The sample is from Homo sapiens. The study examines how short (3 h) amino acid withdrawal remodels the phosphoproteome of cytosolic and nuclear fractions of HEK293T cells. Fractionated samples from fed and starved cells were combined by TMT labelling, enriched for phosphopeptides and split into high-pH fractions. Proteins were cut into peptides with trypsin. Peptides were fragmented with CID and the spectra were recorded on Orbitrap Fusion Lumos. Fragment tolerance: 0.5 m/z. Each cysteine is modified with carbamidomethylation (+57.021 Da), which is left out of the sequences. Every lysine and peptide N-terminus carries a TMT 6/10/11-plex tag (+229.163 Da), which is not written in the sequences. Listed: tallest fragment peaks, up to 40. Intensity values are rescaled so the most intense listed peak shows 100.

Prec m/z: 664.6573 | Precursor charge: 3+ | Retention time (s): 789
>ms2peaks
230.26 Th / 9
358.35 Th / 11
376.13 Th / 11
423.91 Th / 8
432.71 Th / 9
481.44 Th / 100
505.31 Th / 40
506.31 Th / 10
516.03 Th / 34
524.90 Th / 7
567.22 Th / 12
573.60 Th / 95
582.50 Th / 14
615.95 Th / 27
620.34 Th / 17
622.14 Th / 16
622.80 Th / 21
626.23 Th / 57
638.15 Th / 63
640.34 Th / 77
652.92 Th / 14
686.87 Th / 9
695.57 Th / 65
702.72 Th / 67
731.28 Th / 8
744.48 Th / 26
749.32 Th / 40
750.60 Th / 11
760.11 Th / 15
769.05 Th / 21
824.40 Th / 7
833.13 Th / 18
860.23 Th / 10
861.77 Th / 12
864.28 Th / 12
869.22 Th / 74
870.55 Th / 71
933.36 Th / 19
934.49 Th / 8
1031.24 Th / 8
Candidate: QKMDS[Phospho]DEDEK, probability 99%
Chemical formula: C71[13C]12H138N16[15N]3O32PS; Calculated monoisotopic mass: 1990.9527 Da; Precursor mass error: -1.3 ppm; Share of listed intensity explained: 53%; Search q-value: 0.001; Source protein: Protein IWS1 homolog (IWS1, Q96ST2); Location: 373-382; Taxon: Homo sapiens; Neutral mass: 1990.950 Da; Order not fixed by the main ion series: Q1-D4
Annotation:
- 376.13: y1
- 423.91: b3(2+) or y5-H2O(2+)
- 432.71: y5(2+)
- 481.44: b4(2+)
- 505.31: y2
- 506.31: y2 13C
- 516.03: b5-H3PO4(2+) or y6(2+)
- 524.90: y7-H3PO4(2+)
- 573.60: y7(2+) or b6-H3PO4(2+)
- 620.34: y3
- 622.14: b6(2+)
- 638.15: b7-H3PO4(2+)
- 686.87: b7(2+)
- 695.57: b8-H3PO4(2+)
- 731.28: y4-H2O
- 744.48: b8(2+)
- 749.32: y4
- 760.11: b9-H3PO4(2+)
- 769.05: y9-H3PO4(2+)
- 864.28: y5
- 1031.24: y6